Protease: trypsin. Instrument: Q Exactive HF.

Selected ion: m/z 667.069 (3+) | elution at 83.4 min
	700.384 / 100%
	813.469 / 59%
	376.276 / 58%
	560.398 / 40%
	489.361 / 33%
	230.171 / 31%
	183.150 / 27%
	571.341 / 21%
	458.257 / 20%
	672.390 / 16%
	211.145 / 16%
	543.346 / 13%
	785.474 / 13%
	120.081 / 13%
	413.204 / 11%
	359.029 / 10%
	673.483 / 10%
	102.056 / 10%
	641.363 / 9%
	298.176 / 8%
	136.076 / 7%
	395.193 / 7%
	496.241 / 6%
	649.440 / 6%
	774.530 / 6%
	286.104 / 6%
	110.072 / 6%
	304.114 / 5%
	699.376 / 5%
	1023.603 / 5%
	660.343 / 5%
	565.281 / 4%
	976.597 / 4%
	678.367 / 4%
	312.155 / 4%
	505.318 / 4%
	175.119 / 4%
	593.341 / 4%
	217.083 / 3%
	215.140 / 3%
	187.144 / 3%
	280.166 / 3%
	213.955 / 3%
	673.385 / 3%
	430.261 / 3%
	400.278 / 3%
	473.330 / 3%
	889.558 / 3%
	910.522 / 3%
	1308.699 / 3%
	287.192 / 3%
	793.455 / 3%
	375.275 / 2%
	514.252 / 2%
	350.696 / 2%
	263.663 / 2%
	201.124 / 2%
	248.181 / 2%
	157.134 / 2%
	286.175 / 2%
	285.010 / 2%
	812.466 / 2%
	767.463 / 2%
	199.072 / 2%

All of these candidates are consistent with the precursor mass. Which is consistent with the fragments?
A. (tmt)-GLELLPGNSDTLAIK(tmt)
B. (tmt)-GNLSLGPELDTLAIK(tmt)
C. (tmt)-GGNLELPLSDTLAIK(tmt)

C, which is (tmt)-GGNLELPLSDTLAIK(tmt). Ion types: b and y; matched: 10 for A, 7 for B and 14 for C.

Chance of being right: 99%
Marked peaks: b5 at 700.384, b6 at 813.469, y1 at 376.276, y3 at 560.398, y2 at 489.361, whole tag at 230.171, LP-CO internal at 183.150, b4 at 571.341, b3 at 458.257, a5 at 672.390, LP internal at 211.145, a4 at 543.346, a6 at 785.474, PLSD internal at 413.204, y4 at 673.483, imm(E) at 102.056, PLS internal at 298.176, y5 at 774.530, SDT-H2O internal at 286.104, SDT internal at 304.114, b8 at 1023.603, y7 at 976.597, DT internal at 217.083, TL internal at 215.140, TL-CO internal at 187.144, PLS-H2O internal at 280.166, a3 at 430.261, y6 at 889.558, b7 at 910.522, b11-H2O at 1308.699, b1 at 287.192, PLSDT internal at 514.252, LS internal at 201.124, TLA internal at 286.175, DT-H2O internal at 199.072